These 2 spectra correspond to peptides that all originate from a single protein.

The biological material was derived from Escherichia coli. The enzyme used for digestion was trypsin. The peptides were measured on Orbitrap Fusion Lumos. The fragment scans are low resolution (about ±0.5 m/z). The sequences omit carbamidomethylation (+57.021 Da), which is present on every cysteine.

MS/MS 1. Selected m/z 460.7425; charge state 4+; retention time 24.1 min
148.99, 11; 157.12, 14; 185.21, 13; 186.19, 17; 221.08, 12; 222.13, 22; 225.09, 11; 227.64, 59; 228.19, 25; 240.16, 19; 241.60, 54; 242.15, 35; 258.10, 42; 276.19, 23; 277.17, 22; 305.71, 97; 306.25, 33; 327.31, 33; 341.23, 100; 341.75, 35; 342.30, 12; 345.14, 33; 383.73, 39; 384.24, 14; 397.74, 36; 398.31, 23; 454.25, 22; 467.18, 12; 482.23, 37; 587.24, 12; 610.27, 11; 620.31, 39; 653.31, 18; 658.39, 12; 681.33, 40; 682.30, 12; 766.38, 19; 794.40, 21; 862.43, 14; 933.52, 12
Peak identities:
276.19,y2 +EK
620.31,y6
862.43,y9 +GGK
933.52,y10 +A
467.18,y10²⁺
345.14,b3 +RMG
482.23,b4 +H
241.60,b4²⁺
610.27,b6 +AG
305.71,b6²⁺
681.33,b7 +A
341.23,b7²⁺
794.40,b8 +I
397.74,b8²⁺
258.10,y2-H2O
653.31,a7
766.38,a8
454.25,b9²⁺ or a4
682.30,b7 13C
First choice: RMGHAGAIIAGGKGTADEK - confident, 99%

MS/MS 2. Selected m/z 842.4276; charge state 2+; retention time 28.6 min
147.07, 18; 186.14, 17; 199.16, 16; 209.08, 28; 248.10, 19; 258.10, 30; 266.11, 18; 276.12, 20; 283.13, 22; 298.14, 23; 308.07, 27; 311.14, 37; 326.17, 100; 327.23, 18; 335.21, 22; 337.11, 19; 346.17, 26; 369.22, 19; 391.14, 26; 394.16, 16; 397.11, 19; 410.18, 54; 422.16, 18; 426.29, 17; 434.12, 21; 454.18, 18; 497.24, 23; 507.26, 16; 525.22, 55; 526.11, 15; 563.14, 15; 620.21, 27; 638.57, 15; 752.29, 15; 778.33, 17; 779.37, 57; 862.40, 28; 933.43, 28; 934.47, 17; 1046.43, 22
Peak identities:
147.07,y1 +K
276.12,y2 +E
391.14,y3 +D
563.14,y5 +TA
620.21,y6 +G
862.40,y9 +GGK
933.43,y10 +A
326.17,b3 +MGH
397.11,b4 +A
454.18,b5 +G
525.22,b6 +A
258.10,y2-H2O
308.07,b3-H2O
507.26,b6-H2O
298.14,a3
369.22,a4
497.24,a6
1046.43,y11 or b12-H2O
526.11,b6 13C
934.47,y10 13C
First choice: MGHAGAIIAGGKGTADEK - confident, 99%

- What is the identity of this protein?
  Succinate--CoA ligase [ADP-forming] subunit alpha (sucD, P0AGF1).

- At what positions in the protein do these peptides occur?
  RMGHAGAIIAGGKGTADEK (244-262), MGHAGAIIAGGKGTADEK (245-262).

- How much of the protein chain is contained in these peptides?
  Out of 289 residues, 19; that is 7%.